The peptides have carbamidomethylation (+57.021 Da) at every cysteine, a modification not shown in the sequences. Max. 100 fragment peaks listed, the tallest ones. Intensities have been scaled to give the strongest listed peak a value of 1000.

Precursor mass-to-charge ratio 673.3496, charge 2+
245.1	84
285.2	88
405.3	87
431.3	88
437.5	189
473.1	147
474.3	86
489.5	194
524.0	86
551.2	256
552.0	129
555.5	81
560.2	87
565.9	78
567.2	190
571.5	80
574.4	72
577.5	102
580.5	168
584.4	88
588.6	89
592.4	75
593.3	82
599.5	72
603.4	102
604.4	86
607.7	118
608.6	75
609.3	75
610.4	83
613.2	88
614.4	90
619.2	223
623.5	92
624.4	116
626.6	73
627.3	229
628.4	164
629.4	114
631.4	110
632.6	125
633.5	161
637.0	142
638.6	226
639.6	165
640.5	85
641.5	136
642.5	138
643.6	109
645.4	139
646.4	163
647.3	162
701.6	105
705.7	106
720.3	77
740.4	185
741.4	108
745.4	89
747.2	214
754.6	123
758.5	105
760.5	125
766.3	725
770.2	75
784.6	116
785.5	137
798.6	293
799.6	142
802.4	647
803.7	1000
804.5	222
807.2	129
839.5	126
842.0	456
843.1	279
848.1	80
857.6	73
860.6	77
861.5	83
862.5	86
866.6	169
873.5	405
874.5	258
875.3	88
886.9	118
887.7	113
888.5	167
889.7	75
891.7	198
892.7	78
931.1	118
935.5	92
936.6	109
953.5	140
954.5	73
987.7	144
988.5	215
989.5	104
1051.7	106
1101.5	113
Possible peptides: {"MLLDAPTDRWK": "99%"}
Formula: C60H96N16O17S; Calculated monoisotopic mass: 1344.6860 Da; Source protein: Importin N-terminal domain-containing protein (TCDM_07317, V5BAA2); Observed mass: 1344.685 Da
Matched peaks: 489.5 = y_3 | 802.4 = y_6 | 873.5 = y_7 | 988.5 = y_8 | 1101.5 = y_9 | 245.1 = b_2 | 473.1 = b_4 | 641.5 = b_6 | 857.6 = b_8 | 839.5 = b_8-H2O | 874.5 = y_7 M+1 | 989.5 = y_8 M+1

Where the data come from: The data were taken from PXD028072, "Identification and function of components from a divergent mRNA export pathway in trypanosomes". The analysed material came from Trypanosoma cruzi Dm28c. Sample details: strain: Dm28c; treatment: pull-down bait TcSub2. Digestion protease: trypsin. The measurements were made on LTQ Orbitrap XL ETD. Low-resolution MS/MS; allow 0.5 m/z on fragment masses.